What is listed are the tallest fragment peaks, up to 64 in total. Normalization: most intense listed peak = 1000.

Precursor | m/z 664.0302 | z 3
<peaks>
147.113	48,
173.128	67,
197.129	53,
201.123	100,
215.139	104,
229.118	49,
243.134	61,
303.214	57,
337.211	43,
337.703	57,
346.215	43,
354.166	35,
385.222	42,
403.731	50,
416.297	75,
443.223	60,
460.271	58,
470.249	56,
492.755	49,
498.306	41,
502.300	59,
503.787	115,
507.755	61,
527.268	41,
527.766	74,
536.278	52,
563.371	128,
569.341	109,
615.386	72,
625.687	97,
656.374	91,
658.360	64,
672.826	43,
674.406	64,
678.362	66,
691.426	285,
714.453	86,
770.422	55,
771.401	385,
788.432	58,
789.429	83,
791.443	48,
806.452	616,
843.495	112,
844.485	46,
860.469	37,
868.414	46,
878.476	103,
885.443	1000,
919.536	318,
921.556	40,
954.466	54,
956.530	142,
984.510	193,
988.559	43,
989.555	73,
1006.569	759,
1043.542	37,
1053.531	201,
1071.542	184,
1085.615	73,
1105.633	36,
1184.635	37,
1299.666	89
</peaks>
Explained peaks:
- y1, 147.113
- a2, 201.123
- b2, 229.118
- y2, 303.214
- y5-NH3^2, 337.703
- y5^2, 346.215
- b3, 385.222
- y6^2, 403.731
- y3, 416.297
- b8^2, 443.223
- y7^2, 460.271
- b9^2, 492.755
- b4, 498.306
- y8^2, 503.787
- b10-H2O^2, 527.268
- b10-NH3^2, 527.766
- b10^2, 536.278
- y4, 563.371
- b5, 569.341
- y16^3, 625.687
- b6, 656.374
- prec-NH3^3, 658.360
- y5-NH3, 674.406
- y5, 691.426
- b7, 771.401
- y6-H2O, 788.432
- y6-NH3, 789.429
- y6, 806.452
- b8-NH3, 868.414
- b8, 885.443
- y7, 919.536
- b9, 984.510
- y8-H2O, 988.559
- y8, 1006.569
- a10, 1043.542
- b10-H2O, 1053.531
- b10, 1071.542
- y9, 1105.633
- b11, 1184.635
- b12, 1299.666
Leading candidate: DLRLASDNVSIDQFLRK
Certainty: 99%
Modified residues: none
Elemental formula: C86H144N26O28
Error: +2.2 ppm
Backbone bonds with an ion: 16 of 16
From protein: Zinc finger protein 280D (ZNF280D, Q6N043)
Protein positions: 883-899
Organism: Homo sapiens
Residues the ladder does not order: none

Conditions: The sample under study is from Homo sapiens. Sample details: strain: U2OS; treatment: untreated; time: 0 h; extract: His10-SUMO-2 conjugate purification (denaturing). The sample was digested using trypsin. Peptide fragmentation: HCD.